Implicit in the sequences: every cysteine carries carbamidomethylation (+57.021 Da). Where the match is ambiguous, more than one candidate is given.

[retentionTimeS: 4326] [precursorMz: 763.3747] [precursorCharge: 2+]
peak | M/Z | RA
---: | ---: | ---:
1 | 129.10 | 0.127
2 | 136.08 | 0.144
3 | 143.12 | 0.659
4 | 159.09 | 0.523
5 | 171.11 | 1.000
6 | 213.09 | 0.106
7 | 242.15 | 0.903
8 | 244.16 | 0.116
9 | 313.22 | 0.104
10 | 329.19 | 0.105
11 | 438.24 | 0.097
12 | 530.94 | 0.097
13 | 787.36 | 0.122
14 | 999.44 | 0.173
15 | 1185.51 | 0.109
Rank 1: AVAVWPDYDAYQK - 90%
Theoretical neutral mass: 1524.7249 Da; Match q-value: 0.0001; Neutral mass: 1524.735 Da
Interpreted peaks: 129.10 (y1-H2O), 136.08 (imm. Y), 143.12 (a2), 159.09 (imm. W), 171.11 (b2), 213.09 (PD internal), 242.15 (b3), 438.24 (y3), 787.36 (y6), 999.44 (y8), 1185.51 (y9)

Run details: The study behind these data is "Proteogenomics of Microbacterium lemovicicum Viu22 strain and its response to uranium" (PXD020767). Source species: Microbacterium sp. LEw-1055. Recorded for this sample: strain: Viu22. Peptides were produced with trypsin as the protease. What were the spectra measured on? Q Exactive HF.